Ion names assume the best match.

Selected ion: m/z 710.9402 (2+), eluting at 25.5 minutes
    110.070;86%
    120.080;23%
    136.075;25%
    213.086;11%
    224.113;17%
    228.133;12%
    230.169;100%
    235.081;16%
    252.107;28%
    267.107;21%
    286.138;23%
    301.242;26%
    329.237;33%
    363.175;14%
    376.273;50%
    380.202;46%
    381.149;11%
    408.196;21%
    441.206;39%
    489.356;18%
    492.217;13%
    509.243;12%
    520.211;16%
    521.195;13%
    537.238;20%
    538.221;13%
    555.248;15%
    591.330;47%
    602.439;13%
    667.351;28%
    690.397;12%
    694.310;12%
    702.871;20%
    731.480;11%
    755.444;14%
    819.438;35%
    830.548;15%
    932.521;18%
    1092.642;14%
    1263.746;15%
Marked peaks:
| m/z | ion |
|---|---|
| 376.273 | y1 |
| 489.356 | y2 |
| 602.439 | y3 |
| 731.480 | y4 |
| 830.548 | y5 |
| 1092.642 | y7 |
| 329.237 | b1 |
| 591.330 | b3 |
| 690.397 | b4 |
| 819.438 | b5 |
| 932.521 | b6 |
| 301.242 | a1 |
| 120.080 | F immonium |
| 230.169 | tag ion |
First choice: [TMT6plex]-VFDVELLK[TMT6plex], 99%
Mods: a TMT 6/10/11-plex tag on the N-terminus and a TMT 6/10/11-plex tag on K8 | Molecular formula: C62[13C]8H115N11[15N]2O17 | Monoisotopic mass: 1419.8743 Da | Precursor error: -5.9 ppm | Explained intensity: 43% | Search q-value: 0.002 | Neutral mass: 1419.866 Da | Specificity: one end was not made by the enzyme | Residues the ladder does not order: F2-D3

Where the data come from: The enzyme used for digestion was trypsin. Fragmentation by HCD.